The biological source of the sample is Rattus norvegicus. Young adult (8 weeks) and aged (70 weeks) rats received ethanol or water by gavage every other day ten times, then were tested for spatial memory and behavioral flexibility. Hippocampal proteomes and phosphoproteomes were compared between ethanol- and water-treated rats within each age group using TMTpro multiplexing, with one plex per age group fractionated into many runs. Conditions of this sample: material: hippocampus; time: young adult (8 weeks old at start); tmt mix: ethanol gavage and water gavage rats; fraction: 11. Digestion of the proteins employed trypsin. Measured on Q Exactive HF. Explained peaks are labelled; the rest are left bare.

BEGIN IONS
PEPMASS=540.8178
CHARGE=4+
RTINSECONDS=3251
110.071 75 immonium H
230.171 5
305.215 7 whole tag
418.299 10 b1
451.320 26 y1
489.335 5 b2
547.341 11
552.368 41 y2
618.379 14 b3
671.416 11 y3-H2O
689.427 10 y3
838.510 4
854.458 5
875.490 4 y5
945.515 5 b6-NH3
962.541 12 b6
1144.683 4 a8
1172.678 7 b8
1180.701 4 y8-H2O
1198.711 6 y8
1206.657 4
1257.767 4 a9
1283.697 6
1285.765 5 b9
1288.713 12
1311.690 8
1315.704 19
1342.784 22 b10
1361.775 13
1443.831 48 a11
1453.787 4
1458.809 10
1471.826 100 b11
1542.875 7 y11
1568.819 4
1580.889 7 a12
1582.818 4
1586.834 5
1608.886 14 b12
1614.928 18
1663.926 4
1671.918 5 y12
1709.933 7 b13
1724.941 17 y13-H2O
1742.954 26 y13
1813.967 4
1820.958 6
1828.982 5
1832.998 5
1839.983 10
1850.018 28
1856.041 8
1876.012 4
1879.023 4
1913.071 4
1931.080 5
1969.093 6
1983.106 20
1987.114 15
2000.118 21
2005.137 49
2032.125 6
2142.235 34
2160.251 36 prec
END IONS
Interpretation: [TMTpro]-IAEMGRPILGEHTK[TMTpro] [near certain]
PTMs: a TMTpro tag on the N-terminus and a TMTpro tag on K14 | Chemical formula: C83[13C]14H164N22[15N]4O26S | Monoisotopic mass: 2159.2382 Da | Precursor mass error: +1.8 ppm | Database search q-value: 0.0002 | Precursor neutral mass: 2159.242 Da | Order taken from the database: M4-R6, P7-I8